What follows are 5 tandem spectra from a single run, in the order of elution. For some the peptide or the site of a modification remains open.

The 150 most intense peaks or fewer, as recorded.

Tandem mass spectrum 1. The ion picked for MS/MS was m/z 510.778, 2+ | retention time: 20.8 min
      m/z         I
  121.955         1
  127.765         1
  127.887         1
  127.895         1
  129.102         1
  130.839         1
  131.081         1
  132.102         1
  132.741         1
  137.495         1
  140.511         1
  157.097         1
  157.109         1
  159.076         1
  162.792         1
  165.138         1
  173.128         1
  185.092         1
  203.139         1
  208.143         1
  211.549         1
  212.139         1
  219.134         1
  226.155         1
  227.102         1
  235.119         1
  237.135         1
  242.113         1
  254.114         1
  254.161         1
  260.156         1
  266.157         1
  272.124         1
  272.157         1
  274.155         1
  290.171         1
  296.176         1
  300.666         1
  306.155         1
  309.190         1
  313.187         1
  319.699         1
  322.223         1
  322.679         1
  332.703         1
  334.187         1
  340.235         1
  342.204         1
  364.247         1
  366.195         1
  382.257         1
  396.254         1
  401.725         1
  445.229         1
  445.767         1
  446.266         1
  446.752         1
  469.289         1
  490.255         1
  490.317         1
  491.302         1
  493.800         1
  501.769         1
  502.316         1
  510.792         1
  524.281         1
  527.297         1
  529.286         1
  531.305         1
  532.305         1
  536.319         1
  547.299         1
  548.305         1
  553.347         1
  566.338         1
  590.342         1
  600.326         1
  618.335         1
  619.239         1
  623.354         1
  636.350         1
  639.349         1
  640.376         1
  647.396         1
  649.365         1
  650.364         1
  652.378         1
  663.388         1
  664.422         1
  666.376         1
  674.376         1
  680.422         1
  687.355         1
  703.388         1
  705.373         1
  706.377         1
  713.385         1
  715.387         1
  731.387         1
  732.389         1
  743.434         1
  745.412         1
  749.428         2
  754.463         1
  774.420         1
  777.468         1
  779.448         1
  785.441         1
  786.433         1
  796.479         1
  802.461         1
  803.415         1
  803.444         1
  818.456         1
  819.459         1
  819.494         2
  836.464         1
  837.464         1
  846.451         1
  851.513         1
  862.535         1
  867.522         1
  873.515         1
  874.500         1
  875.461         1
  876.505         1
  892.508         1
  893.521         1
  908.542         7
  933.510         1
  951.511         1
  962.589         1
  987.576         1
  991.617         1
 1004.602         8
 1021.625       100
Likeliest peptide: SPSPKPHASL
ID confidence: tentative, 60%
Fragment annotation: 132.102: y1 | 219.134: y2 | 290.171: y3 | 524.281: y5 | 652.378: y6 | 749.428: y7 | 836.464: y8 | 933.510: y9 | 185.092: b2 | 272.124: b3 | 731.387: b7 | 366.195: b7++ | 445.229: b9++ | 272.157: y3-H2O | 818.456: y8-H2O | 254.114: b3-H2O | 713.385: b7-H2O | 157.097: a2 | 703.388: a7 | 501.769: p-H2O++ | 732.389: b7 isotope | 819.459: y8-H2O isotope | 837.464: y8 isotope
Apparently also in the isolation window: KPRSPPRAL, charge 2, m/z 511.32; its peaks: 203.139: y2 | 226.155: b2 | 382.257: b3 | 469.289: b4 | 553.347: y5 | 566.338: b5 | 640.376: y6 | 796.479: y7 | 819.494: b7

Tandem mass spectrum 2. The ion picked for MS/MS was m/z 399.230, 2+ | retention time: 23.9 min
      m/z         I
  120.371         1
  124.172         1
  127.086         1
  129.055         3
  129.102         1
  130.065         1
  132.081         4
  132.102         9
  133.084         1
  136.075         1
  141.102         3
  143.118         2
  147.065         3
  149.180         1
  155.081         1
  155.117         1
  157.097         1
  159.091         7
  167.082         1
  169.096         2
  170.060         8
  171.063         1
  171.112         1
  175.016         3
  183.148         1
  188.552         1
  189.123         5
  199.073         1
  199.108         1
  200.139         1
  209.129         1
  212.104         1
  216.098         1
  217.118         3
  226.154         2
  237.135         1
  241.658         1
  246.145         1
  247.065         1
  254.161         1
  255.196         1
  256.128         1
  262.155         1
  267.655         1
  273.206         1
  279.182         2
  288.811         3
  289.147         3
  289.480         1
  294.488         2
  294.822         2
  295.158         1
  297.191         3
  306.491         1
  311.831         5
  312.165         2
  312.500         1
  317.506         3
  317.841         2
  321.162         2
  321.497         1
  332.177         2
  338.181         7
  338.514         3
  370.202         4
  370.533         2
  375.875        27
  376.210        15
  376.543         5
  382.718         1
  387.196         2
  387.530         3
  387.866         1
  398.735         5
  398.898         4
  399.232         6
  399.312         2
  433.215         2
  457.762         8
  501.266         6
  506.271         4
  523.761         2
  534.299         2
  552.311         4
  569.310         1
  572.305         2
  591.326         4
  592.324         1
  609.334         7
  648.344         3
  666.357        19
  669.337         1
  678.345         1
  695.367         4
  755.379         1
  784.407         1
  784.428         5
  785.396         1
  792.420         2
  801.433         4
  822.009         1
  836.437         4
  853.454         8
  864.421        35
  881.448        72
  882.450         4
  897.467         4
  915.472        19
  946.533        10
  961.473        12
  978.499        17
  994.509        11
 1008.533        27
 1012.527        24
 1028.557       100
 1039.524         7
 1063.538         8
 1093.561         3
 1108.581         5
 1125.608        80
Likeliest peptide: KPAPGTGGL
ID confidence: fairly confident, 90%
Molecular formula: C35H60N10O11
Intensity explained: 11%
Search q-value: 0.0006
Order not fixed by the main ion series: K1-P2, P4-T6
Fragment annotation: 132.102: y1 | 189.123: y2 | 246.145: y3 | 501.266: y6 | 572.305: y7 | 226.154: b2 | 297.191: b3 | 552.311: b6 | 609.334: b7 | 666.357: b8 | 171.112: y2-H2O | 209.129: b2-NH3 | 279.182: b3-H2O | 534.299: b6-H2O | 267.655: b6-H2O++ | 591.326: b7-H2O | 648.344: b8-H2O | 399.232: p++ | 592.324: b7-H2O isotope

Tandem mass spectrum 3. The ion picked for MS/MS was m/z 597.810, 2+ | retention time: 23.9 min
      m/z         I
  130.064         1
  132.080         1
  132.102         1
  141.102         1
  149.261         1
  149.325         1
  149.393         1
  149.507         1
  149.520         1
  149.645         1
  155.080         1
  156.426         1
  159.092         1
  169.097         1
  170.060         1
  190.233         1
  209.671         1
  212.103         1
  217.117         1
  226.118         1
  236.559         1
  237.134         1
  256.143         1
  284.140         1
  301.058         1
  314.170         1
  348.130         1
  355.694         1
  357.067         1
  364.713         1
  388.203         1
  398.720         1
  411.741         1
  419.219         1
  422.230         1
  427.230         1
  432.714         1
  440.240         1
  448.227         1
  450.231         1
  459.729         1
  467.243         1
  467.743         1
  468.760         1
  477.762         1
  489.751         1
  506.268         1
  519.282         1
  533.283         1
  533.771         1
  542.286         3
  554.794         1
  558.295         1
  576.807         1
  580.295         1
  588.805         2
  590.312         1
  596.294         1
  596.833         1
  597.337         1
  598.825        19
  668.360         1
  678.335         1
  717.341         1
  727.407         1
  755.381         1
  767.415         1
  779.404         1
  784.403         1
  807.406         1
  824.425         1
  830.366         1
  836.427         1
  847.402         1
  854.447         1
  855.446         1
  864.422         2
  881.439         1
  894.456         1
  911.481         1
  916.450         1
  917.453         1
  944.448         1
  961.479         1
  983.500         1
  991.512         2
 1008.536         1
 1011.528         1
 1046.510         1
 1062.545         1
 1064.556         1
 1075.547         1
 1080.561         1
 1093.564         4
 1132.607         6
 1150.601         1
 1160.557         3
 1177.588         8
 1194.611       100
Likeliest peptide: WPRGGRNGPPT
ID confidence: tentative, 60%
Fragment annotation: 217.117: y2 | 314.170: y3 | 755.381: y8 | 911.481: y9 | 1008.536: y10 | 284.140: b2 | 440.240: b3 | 355.694: b6++ | 824.425: b7 | 881.439: b8 | 489.751: b9++ | 1075.547: b10 | 894.456: y9-NH3 | 991.512: y10-NH3 | 422.230: b3-H2O | 807.406: b7-NH3 | 864.422: b8-NH3 | 432.714: b8-NH3++ | 961.479: b9-NH3 | 256.143: a2 | 588.805: p-H2O++ | 1194.611: p | 159.092: Imm-W

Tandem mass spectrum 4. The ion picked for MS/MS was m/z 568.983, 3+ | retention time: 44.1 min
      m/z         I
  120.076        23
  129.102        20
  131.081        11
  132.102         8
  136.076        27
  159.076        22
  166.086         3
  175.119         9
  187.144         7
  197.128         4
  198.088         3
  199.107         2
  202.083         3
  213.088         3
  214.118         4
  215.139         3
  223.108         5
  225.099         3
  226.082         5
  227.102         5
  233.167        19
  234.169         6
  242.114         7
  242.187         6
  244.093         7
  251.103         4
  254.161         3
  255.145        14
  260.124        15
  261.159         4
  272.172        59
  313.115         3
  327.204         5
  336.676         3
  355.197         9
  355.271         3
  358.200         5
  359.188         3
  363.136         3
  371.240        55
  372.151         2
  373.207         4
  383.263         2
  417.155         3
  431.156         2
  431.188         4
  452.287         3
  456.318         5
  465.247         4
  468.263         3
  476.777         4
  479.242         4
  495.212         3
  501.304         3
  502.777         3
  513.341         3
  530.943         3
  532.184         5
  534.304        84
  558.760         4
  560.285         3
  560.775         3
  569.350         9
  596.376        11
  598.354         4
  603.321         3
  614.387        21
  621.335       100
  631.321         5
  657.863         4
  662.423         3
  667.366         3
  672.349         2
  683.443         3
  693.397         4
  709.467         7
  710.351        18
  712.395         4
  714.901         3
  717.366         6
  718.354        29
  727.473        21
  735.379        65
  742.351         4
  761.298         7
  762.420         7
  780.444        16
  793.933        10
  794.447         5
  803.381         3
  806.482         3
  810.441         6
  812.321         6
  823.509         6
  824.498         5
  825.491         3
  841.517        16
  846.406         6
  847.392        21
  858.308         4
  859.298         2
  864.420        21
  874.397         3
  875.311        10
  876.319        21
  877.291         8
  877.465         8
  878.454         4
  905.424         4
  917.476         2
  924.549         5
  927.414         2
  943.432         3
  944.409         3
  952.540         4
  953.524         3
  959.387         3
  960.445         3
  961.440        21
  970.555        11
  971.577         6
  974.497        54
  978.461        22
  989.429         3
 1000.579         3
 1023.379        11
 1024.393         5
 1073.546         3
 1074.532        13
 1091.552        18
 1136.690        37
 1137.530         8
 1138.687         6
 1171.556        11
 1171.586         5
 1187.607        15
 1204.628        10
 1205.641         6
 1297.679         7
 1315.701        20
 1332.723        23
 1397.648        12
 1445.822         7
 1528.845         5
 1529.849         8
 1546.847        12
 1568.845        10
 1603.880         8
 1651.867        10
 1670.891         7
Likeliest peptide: TGTIKLLNENSYVPR
ID confidence: confident, 99%
Molecular formula: C75H125N21O24
Intensity explained: 62%
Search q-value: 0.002
Order not fixed by the main ion series: none
Fragment annotation: 175.119: y1 | 272.172: y2 | 371.240: y3 | 534.304: y4 | 621.335: y5 | 735.379: y6 | 864.420: y7 | 978.461: y8 | 1091.552: y9 | 1204.628: y10 | 1332.723: y11 | 1445.822: y12 | 1546.847: y13 | 1603.880: y14 | 159.076: b2 | 260.124: b3 | 373.207: b4 | 501.304: b5 | 614.387: b6 | 727.473: b7 | 841.517: b8 | 970.555: b9 | 254.161: y2-H2O | 255.145: y2-NH3 | 603.321: y5-H2O | 717.366: y6-H2O | 718.354: y6-NH3 | 359.188: y6-H2O++ | 846.406: y7-H2O | 847.392: y7-NH3 | 960.445: y8-H2O | 961.440: y8-NH3 | 1073.546: y9-H2O | 1074.532: y9-NH3 | 1187.607: y10-NH3 | 1315.701: y11-NH3 | 657.863: y11-H2O++ | 714.901: y12-NH3++ | 1528.845: y13-H2O | 1529.849: y13-NH3 | 793.933: y14-NH3++ | 242.114: b3-H2O | 355.197: b4-H2O | 596.376: b6-H2O | 709.467: b7-H2O | 823.509: b8-H2O | 952.540: b9-H2O | 953.524: b9-NH3 | 476.777: b9-H2O++ | 131.081: a2 | 187.144: TI-CO internal | 197.128: VP internal | 202.083: NS internal | 215.139: TI internal | 223.108: SY-CO internal | 226.082: NE-H2O internal | 242.187: IK internal | 244.093: NE internal | 251.103: SY internal | 355.271: IKL internal | 456.318: TIKL internal | 136.076: Imm-Y | 1205.641: y10 isotope

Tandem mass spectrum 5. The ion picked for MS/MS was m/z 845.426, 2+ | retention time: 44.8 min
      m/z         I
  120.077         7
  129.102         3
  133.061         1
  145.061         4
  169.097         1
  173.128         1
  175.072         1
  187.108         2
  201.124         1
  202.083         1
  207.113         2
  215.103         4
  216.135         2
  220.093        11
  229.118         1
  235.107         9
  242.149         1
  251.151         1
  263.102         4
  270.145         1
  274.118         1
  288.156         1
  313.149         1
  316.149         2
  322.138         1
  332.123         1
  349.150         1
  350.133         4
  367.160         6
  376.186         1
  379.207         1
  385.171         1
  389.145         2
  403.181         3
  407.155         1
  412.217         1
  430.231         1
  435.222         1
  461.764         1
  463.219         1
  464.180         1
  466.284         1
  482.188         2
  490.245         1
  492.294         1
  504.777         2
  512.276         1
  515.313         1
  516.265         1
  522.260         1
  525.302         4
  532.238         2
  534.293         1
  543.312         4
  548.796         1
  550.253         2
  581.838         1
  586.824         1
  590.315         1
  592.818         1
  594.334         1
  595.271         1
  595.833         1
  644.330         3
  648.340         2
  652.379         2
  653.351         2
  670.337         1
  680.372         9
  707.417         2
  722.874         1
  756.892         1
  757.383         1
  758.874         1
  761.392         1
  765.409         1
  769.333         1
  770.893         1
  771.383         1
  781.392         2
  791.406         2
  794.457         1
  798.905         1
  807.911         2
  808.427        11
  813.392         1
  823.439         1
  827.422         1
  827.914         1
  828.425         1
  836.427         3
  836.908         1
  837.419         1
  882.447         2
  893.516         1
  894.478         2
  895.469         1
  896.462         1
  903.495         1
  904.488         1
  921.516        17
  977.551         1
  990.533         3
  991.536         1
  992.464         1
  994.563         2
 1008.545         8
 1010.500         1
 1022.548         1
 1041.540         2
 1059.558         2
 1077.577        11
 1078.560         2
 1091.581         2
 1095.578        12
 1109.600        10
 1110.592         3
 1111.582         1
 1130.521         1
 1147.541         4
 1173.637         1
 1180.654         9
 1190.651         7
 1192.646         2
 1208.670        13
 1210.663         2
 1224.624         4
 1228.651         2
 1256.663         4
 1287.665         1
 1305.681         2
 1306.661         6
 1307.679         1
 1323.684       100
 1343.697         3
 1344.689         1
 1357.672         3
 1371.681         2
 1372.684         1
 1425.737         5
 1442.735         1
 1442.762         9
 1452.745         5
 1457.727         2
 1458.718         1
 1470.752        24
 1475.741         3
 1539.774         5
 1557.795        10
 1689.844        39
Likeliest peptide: VDSKLHQLSSIDFSGG
ID confidence: confident, 99%
Molecular formula: C73H116N20O26
Intensity explained: 77%
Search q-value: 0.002
Order not fixed by the main ion series: V1-D2, S3-K4
Fragment annotation: 133.061: y2 | 220.093: y3 | 367.160: y4 | 482.188: y5 | 595.271: y6 | 769.333: y8 | 1147.541: y11 | 1475.741: y14 | 215.103: b2 | 430.231: b4 | 543.312: b5 | 680.372: b6 | 808.427: b7 | 921.516: b8 | 1008.545: b9 | 504.777: b9++ | 1095.578: b10 | 1208.670: b11 | 1323.684: b12 | 1470.752: b13 | 1557.795: b14 | 807.911: b15++ | 202.083: y3-H2O | 349.150: y4-H2O | 464.180: y5-H2O | 992.464: y10-H2O | 1130.521: y11-NH3 | 1371.681: y13-NH3 | 1457.727: y14-H2O | 412.217: b4-H2O | 525.302: b5-H2O | 791.406: b7-NH3 | 903.495: b8-H2O | 904.488: b8-NH3 | 990.533: b9-H2O | 1077.577: b10-H2O | 1078.560: b10-NH3 | 1190.651: b11-H2O | 595.833: b11-H2O++ | 1305.681: b12-H2O | 1306.661: b12-NH3 | 653.351: b12-H2O++ | 1452.745: b13-H2O | 1539.774: b14-H2O | 770.893: b14-NH3++ | 798.905: b15-H2O++ | 187.108: a2 | 652.379: a6 | 893.516: a8 | 1442.762: a13 | 836.427: p-H2O++ | 836.908: p-NH3++ | 1689.844: p | 145.061: SG internal | 173.128: LS-CO internal | 175.072: SS internal | 201.124: LS internal | 207.113: FS-CO internal | 216.135: SK internal | 229.118: ID internal | 235.107: FS internal | 242.149: QL internal | 251.151: LH internal | 263.102: DF internal | 270.145: LSS-H2O internal | 288.156: LSS internal | 316.149: SID internal | 332.123: DFS-H2O internal | 350.133: DFS internal | 376.186: IDF internal | 379.207: LHQ internal | 403.181: SSID internal | 407.155: DFSG internal | 463.219: SIDF internal | 492.294: LHQL internal | 991.536: b9-H2O isotope | 1372.684: y13-NH3 isotope | 1458.718: y14-H2O isotope

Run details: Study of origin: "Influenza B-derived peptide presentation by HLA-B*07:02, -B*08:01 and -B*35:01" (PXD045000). Taxonomy: Homo sapiens. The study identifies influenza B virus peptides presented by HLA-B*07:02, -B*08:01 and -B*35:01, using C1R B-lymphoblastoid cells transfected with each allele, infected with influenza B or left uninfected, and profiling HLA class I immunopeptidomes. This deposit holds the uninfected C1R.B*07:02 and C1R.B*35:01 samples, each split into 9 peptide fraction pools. Recorded for this sample: strain: C1R.B*07:02; material: B-lymphoblastoid cells; genotype: transfected with HLA-B*07:02; treatment: uninfected; extract: HLA class I peptides immunopurified with W6/32 antibody; fraction: pool 8. Was there a digestion step? No, the peptides were measured without protease treatment. The instrument in this experiment was Q Exactive.